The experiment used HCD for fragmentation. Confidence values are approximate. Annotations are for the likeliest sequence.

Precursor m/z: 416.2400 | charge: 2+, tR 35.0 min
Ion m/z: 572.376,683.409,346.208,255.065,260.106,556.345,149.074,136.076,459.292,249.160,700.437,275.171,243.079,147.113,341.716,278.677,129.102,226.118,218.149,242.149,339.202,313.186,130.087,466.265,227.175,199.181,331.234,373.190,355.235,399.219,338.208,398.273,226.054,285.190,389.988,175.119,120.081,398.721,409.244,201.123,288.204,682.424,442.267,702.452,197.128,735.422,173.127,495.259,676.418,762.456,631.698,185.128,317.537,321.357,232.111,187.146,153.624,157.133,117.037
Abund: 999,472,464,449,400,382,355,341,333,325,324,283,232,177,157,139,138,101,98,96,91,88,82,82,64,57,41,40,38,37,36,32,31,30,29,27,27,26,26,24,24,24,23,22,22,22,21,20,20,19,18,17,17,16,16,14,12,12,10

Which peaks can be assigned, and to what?
* 572.376 = y6
* 683.409 = y7-NH3
* 346.208 = y4
* 260.106 = b2
* 459.292 = y5
* 700.437 = y7
* 275.171 = y3
* 243.079 = b2-NH3
* 147.113 = y1
* 129.102 = y1-H2O
* 218.149 = y2
* 242.149 = QL internal
* 313.186 = LAGA internal
* 130.087 = y1-NH3
* 227.175 = LL internal
* 199.181 = LL-CO internal
* 373.190 = b3
* 355.235 = QLL internal
* 201.123 = y2-NH3
* 442.267 = y5-NH3
* 185.128 = LA internal
* 232.111 = a2
* 157.133 = LA-CO internal

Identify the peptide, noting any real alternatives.
MQLLAGAK, probability 0.99

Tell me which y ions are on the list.
y1, y2, y3, y4, y5, y6 and y7.